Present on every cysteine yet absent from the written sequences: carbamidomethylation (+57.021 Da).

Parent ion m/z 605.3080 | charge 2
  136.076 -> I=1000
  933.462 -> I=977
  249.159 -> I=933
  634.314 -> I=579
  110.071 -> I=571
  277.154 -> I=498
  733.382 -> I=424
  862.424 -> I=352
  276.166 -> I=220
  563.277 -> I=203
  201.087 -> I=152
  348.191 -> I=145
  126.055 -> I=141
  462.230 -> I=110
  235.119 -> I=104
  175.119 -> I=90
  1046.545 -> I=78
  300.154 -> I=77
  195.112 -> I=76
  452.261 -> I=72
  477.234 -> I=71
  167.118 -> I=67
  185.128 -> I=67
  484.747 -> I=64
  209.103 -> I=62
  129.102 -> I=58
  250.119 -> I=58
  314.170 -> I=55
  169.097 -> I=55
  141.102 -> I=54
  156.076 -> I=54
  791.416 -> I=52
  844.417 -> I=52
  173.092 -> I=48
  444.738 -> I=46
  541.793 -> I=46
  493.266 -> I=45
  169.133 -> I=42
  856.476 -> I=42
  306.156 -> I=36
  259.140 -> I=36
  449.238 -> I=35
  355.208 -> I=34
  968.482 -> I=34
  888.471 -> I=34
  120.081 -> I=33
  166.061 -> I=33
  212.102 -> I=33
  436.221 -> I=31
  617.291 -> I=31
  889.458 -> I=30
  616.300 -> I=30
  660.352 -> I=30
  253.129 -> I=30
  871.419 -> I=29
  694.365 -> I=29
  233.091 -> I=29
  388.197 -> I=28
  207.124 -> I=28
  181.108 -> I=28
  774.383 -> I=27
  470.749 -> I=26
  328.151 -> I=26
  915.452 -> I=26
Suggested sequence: YLAEVATGETR
Chance of being right: 99%
Not ruled out: none in contention
PTMs: none | Monoisotopic mass: 1208.6037 Da | Matched intensity: 73% | Observed mass: 1208.601 Da | Order not shown by the fragments: G8-E9
Ions assigned: y1 = 175.119; y2 = 276.166; y4 = 462.230; y5 = 563.277; y6 = 634.314; y7 = 733.382; y8 = 862.424; y9 = 933.462; y10 = 1046.545; b2 = 277.154; b3 = 348.191; b4 = 477.234; y6-H2O = 616.300; y6-NH3 = 617.291; y8-H2O = 844.417; y9-H2O = 915.452; b2-H2O = 259.140; a2 = 249.159; a4 = 449.238; internal AT = 173.092; internal LA = 185.128; internal AE = 201.087; internal AEV = 300.154; internal LAE = 314.170; Imm-Y = 136.076

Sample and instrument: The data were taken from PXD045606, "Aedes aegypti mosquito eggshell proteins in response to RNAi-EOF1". Taxonomy: Aedes aegypti aegypti. The sample: material: eggshell from mature ovarian follicles; extract: 6 M guanidine hydrochloride extraction, gel band; time: 4 days after blood meal. Protein cleavage by trypsin. The measurements were made on Q Exactive Plus.